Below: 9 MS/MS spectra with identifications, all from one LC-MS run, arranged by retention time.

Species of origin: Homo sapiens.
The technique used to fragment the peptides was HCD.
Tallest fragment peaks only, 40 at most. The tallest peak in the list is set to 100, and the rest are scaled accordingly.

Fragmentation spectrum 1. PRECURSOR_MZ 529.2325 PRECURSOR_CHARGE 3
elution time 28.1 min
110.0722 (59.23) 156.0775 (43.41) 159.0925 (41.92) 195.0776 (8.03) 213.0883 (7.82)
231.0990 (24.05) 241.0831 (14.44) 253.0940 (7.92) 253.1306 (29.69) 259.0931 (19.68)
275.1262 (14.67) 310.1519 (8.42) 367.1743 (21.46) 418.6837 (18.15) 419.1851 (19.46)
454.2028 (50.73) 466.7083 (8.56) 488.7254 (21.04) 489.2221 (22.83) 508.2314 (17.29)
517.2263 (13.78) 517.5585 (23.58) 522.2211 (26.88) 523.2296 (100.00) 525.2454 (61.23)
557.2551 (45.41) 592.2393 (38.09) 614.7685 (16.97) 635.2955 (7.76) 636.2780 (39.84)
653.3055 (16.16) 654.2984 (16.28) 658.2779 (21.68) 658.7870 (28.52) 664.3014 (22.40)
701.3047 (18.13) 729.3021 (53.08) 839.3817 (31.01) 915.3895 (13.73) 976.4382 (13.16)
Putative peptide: Q[+0.9840]EVDHHWQASGGPH (confidence 99%)
Intensity explained: 82%; Observed mass: 1584.676 Da
Peak identities:
  110.07 immonium H
  156.08 y1+
  159.09 immonium W
  231.10 a2+
  241.08 b2-H2O+
  253.09 internal DH
  253.13 y2+
  259.09 b2+
  275.13 internal HH
  310.15 y3+
  367.17 y4+
  454.20 y5+
  488.73 y9++
  489.22 internal VDHH
  522.22 b8-H2O++
  523.23 p-H2O+++
  525.25 y6+
  557.26 y10++
  592.24 b5-H2O+
  614.77 y11++
  635.30 y7-H2O+
  636.28 y7-NH3+
  653.31 y7+
  658.28 b12-H2O++
  664.30 y12++
  729.30 b6-H2O+
  839.38 y8+
  976.44 y9+

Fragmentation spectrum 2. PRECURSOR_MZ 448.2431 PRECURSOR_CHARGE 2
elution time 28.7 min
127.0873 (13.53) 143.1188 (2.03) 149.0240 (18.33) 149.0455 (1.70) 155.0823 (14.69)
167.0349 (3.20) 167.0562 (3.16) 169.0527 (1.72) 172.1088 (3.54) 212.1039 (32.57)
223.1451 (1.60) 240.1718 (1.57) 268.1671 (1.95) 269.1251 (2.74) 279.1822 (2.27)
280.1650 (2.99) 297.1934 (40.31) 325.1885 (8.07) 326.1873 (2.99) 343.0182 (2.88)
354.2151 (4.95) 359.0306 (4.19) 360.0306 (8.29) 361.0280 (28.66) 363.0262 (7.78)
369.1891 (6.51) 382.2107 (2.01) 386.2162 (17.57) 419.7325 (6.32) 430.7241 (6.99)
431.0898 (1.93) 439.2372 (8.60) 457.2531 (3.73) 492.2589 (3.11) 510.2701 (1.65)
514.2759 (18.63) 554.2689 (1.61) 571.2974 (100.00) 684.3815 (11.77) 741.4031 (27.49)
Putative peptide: GPGLGGAPGGR (confidence 99%)
Intensity explained: 73%; Observed mass: 894.472 Da
Peak identities:
  127.09 a2+
  155.08 b2+
  212.10 b3+
  268.17 internal PGL
  297.19 a4+
  325.19 b4+
  354.22 a5+
  369.19 y4-NH3+
  382.21 b5+
  386.22 y4+
  419.73 y10++
  457.25 y5+
  492.26 b7-H2O+
  510.27 b7+
  514.28 y6+
  554.27 y7-NH3+
  571.30 y7+
  684.38 y8+
  741.40 y9+

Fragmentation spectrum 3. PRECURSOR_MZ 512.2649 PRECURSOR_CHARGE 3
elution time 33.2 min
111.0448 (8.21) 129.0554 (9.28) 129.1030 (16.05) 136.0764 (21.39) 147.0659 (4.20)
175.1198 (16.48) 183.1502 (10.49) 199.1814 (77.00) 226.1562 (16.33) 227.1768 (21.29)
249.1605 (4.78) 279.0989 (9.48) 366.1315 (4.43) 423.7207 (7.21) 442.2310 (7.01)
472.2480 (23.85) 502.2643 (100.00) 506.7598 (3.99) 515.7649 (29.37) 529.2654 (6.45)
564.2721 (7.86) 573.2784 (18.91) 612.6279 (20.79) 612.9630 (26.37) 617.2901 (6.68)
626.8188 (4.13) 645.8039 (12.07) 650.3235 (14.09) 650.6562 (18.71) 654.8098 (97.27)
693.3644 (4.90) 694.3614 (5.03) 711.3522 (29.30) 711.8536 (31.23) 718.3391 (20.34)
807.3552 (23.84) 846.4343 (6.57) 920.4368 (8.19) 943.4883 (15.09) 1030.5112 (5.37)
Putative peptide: LLYDSPKARQ[+0.9840]EVD (confidence 99%)
Intensity explained: 59%; Observed mass: 1533.773 Da
Peak identities:
  136.08 immonium Y
  199.18 a2+
  226.16 internal PK
  227.18 b2+
  279.10 internal YD
  366.13 internal YDS
  423.72 y7++
  472.25 y8++
  506.76 y9-H2O++
  515.76 y9++
  564.27 y10-H2O++
  573.28 y10++
  645.80 y11-H2O++
  654.81 y11++
  711.35 y12++
  711.85 y12++ M+1
  718.34 y6+
  846.43 y7+
  943.49 y8+
  1030.51 y9+

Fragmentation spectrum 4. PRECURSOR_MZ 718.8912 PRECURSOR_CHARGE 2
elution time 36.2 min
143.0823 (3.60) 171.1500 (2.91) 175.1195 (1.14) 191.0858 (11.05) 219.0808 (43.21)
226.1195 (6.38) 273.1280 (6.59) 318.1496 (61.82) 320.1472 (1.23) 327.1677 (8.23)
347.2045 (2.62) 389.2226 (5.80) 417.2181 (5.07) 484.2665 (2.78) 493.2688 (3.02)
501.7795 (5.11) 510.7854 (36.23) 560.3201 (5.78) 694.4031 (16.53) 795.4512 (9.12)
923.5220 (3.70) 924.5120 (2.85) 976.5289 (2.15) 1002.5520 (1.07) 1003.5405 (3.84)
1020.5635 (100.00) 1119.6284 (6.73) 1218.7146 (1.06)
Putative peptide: SMVVPQTPLHTAR (confidence 99%)
Intensity explained: 92%; Observed mass: 1435.768 Da
Peak identities:
  175.12 y1+
  191.09 a2+
  219.08 b2+
  226.12 internal PQ
  318.15 b3+
  327.17 internal PQT
  347.20 y3+
  389.22 y7-H2O++
  417.22 b4+
  484.27 y4+
  501.78 y9-H2O++
  510.79 y9++
  560.32 y10++
  694.40 y6+
  795.45 y7+
  1002.55 y9-H2O+
  1003.54 y9-NH3+
  1020.56 y9+
  1119.63 y10+

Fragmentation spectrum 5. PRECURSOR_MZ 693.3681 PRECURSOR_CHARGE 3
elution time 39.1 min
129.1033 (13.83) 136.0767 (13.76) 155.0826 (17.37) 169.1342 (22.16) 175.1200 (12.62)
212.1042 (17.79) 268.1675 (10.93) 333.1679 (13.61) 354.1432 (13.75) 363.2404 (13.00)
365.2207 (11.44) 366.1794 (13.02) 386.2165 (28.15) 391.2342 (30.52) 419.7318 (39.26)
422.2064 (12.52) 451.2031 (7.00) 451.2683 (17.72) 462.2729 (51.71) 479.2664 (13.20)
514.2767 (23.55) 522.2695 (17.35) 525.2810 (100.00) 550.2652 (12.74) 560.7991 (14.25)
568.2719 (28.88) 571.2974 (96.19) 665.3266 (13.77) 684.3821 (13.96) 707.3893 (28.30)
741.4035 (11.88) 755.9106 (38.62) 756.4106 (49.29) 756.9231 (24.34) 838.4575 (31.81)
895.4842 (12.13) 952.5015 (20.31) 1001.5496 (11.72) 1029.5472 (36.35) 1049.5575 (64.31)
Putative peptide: EQGGPVPPPVAPGGPGLGGAPGGR (confidence 99%)
Intensity explained: 85%; Observed mass: 2077.082 Da
Peak identities:
  155.08 internal GP
  175.12 y1+
  212.10 internal GGP
  268.17 internal PVA
  354.14 b4-H2O+
  365.22 internal PPVA
  366.18 internal PGGPG
  386.22 y4+
  391.23 internal PVPP
  419.73 y10++
  462.27 internal PPPVA
  479.27 internal PVAPGG
  514.28 y6+
  525.28 y13++
  550.27 b6-H2O+
  560.80 y14++
  568.27 b6+
  571.30 y7+
  665.33 b7+
  684.38 y8+
  707.39 y17++
  741.40 y9+
  755.91 y18++
  756.41 y18++ M+1
  838.46 y10+
  895.48 y11+
  952.50 y12+
  1001.55 a11+
  1029.55 b11+
  1049.56 y13+

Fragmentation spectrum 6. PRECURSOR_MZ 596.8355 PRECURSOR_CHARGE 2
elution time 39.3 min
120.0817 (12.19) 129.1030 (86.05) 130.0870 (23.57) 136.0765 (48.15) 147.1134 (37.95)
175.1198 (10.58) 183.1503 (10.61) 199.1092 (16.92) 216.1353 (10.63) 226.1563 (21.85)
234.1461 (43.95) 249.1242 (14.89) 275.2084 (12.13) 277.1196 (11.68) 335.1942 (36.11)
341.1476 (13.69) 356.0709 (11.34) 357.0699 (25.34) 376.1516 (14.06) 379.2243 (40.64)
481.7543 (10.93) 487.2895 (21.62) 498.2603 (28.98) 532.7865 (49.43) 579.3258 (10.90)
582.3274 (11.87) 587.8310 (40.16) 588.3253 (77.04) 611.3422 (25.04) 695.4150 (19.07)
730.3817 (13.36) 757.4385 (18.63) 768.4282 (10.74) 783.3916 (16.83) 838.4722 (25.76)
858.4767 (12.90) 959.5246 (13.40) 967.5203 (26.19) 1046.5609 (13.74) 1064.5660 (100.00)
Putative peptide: KPENLLYTSK (confidence 99%)
Intensity explained: 74%; Observed mass: 1191.656 Da
Peak identities:
  129.10 y1-H2O+
  130.09 y1-NH3+
  136.08 immonium Y
  147.11 y1+
  216.14 y2-H2O+
  226.16 b2+
  234.15 y2+
  335.19 y3+
  341.15 internal PEN
  498.26 y4+
  532.79 y9++
  582.33 b5+
  587.83 p-H2O++
  588.33 p-NH3++
  611.34 y5+
  695.42 b6+
  730.38 internal PENLLY
  838.47 y7+
  858.48 b7+
  959.52 b8+
  967.52 y8+
  1046.56 b9+
  1064.57 y9+

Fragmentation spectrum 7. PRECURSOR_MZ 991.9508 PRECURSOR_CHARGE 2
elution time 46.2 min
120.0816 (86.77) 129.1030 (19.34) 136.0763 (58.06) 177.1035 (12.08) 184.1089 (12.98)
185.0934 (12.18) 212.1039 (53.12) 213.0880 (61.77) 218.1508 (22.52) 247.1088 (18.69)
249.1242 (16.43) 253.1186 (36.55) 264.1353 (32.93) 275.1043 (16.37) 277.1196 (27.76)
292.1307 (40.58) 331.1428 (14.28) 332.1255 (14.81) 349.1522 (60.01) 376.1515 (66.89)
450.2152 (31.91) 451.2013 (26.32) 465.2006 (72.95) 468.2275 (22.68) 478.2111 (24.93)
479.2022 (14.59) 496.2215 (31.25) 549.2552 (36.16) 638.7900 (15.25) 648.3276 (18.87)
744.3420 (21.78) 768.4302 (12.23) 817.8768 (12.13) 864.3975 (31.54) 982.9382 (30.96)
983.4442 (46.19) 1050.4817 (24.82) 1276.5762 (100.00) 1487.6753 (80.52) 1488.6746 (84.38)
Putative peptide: QYGFPNPEWSEVSEDAK (confidence 99%)
Intensity explained: 71%; Observed mass: 1981.887 Da
Peak identities:
  120.08 immonium F
  129.10 y1-H2O+
  136.08 immonium Y
  184.11 internal PN-CO
  212.10 internal PN
  218.15 y2+
  264.14 a2+
  275.10 b2-NH3+
  292.13 b2+
  331.14 b3-H2O+
  332.13 b3-NH3+
  349.15 b3+
  468.23 a4+
  478.21 b4-H2O+
  496.22 b4+
  549.26 y5+
  638.79 y11++
  648.33 y6+
  744.34 y13++
  817.88 y14++
  864.40 y8+
  982.94 p-H2O++
  983.44 p-NH3++
  1050.48 y9+
  1276.58 y11+
  1487.68 y13+
  1488.67 y13+ M+1

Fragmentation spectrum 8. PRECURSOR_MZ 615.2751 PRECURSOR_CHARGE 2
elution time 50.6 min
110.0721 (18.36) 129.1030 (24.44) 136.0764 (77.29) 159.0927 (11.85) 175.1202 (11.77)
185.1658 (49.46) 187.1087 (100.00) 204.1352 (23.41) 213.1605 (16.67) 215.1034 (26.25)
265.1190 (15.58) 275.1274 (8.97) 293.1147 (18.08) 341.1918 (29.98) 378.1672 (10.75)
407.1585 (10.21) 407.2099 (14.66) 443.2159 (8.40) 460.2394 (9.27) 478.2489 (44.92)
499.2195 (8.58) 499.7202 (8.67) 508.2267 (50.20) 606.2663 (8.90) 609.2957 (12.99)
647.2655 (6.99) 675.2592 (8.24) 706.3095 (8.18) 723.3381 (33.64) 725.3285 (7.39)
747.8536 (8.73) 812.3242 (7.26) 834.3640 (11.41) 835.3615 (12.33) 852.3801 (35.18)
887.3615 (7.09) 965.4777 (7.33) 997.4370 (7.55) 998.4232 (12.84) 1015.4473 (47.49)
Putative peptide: DVYENMHHGK (confidence 99%)
Intensity explained: 79%; Observed mass: 1228.536 Da
Peak identities:
  110.07 immonium H
  129.10 y1-H2O+
  136.08 immonium Y
  187.11 a2+
  204.14 y2+
  215.10 b2+
  265.12 internal YE-CO
  275.13 internal HH
  293.11 internal YE
  341.19 y3+
  378.17 b3+
  407.16 internal YEN
  478.25 y4+
  499.22 y8-H2O++
  499.72 y8-H2O++ M+1
  508.23 y8++
  606.27 p-H2O++
  609.30 y5+
  706.31 y6-NH3+
  723.34 y6+
  834.36 y7-H2O+
  835.36 y7-NH3+
  852.38 y7+
  997.44 y8-H2O+
  998.42 y8-NH3+
  1015.45 y8+

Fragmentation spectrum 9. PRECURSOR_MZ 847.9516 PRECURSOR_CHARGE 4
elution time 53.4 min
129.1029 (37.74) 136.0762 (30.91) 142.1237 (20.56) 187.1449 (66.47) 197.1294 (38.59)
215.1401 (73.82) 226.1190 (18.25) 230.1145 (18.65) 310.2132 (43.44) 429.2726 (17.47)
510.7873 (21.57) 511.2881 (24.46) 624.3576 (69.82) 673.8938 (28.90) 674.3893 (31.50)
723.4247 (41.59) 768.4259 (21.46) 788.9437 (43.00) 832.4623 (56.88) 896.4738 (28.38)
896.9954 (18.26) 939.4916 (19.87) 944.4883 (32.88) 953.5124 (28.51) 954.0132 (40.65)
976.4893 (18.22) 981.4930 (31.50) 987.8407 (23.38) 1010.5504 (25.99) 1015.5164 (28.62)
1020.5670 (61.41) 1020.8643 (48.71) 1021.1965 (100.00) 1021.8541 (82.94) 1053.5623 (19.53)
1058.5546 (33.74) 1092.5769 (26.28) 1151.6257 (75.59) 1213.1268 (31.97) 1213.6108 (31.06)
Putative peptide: LTITQFMNHPWINQSM[+15.9949]VVPQTPLHTARVL (confidence 90%)
Intensity explained: 33%; Observed mass: 3387.777 Da
Peak identities:
  187.14 a2+
  197.13 b2-H2O+
  215.14 b2+
  310.21 b3-H2O+
  429.27 b4+
  768.43 y20+++
  897.00 y16++
  954.01 y17++
  1010.55 y18++
  1021.20 y26+++
  1053.56 b27+++
  1092.58 y28+++